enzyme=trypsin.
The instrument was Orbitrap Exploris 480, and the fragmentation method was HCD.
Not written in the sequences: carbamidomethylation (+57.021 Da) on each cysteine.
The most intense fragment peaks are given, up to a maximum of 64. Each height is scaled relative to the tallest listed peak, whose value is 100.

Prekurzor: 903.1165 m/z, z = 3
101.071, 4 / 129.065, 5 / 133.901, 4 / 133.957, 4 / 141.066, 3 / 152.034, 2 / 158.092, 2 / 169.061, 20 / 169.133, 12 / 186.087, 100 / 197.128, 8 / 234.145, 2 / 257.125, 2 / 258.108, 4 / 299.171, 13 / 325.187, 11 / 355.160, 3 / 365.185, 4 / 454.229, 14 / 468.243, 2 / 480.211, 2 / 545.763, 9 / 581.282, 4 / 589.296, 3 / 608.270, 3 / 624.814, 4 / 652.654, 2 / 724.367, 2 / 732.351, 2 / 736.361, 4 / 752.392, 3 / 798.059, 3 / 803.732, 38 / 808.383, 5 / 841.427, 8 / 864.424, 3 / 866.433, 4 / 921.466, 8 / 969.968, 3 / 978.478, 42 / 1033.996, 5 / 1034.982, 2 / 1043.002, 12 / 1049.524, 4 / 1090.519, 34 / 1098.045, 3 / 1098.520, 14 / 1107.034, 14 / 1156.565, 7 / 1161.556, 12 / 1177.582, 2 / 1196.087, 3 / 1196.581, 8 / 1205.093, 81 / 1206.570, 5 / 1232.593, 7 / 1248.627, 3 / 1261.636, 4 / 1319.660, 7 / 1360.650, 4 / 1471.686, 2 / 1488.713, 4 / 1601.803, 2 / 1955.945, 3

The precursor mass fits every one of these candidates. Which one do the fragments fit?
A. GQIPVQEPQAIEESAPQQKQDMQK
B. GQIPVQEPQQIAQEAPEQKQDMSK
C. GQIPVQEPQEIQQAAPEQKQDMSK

GQIPVQEPQEIQQAAPEQKQDMSK, choice C.

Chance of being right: 99%
Annotation:
- Q immonium, 101.071
- a2, 158.092
- b2-NH3, 169.061
- int PV-CO, 169.133
- b2, 186.087
- int PV, 197.128
- y2, 234.145
- int QQ, 257.125
- int QE, 258.108
- b3, 299.171
- int PVQ, 325.187
- int QEP, 355.160
- y3, 365.185
- int PVQE, 454.229
- int PQEI, 468.243
- y4, 480.211
- y9^2, 545.763
- y10^2, 581.282
- y5, 608.270
- int PQEIQQ, 724.367
- y6, 736.361
- b7, 752.392
- y21^3, 803.732
- y22^3, 841.427
- y7, 864.424
- y17-NH3^2, 969.968
- y17^2, 978.478
- y18-H2O^2, 1033.996
- y18^2, 1043.002
- y9, 1090.519
- y19-NH3^2, 1098.520
- y19^2, 1107.034
- y20^2, 1156.565
- y10, 1161.556
- y21-H2O^2, 1196.087
- y21-NH3^2, 1196.581
- y21^2, 1205.093
- y11, 1232.593
- y22^2, 1261.636
- y12, 1360.650
- y13-NH3, 1471.686
- y13, 1488.713
- y14, 1601.803
- y17, 1955.945